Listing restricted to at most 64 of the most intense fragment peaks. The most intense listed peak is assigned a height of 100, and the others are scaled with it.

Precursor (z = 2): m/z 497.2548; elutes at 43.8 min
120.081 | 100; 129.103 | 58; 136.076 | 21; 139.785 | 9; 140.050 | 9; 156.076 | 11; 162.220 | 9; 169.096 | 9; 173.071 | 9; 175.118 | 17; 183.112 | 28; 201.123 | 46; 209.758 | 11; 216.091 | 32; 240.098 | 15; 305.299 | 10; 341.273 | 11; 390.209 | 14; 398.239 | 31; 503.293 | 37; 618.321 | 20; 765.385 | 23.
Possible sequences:
  EVFDLNTR, probability 99%
Elemental formula: C43H68N12O15
Explained intensity: 49%
Backbone bonds with an ion: 5 of 7
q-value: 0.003
Precursor neutral mass: 992.495 Da
Cleavage: one end was not made by the enzyme
Order not shown by the fragments: E1-V2, N6-T7
Annotation: 120.081 is immonium F, 175.118 is y(1), 201.123 is a(2), 390.209 is y(3), 503.293 is y(4), 618.321 is y(5), 765.385 is y(6)

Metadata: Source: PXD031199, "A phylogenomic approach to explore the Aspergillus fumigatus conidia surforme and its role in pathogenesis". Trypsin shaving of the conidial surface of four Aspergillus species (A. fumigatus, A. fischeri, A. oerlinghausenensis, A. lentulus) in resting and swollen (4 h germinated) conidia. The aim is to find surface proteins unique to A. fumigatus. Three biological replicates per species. Recorded for this sample: material: conidial surface peptides (trypsin shaving); medium: potato dextrose agar. Digest: trypsin. The experiment used Q Exactive HF as its mass spectrometer.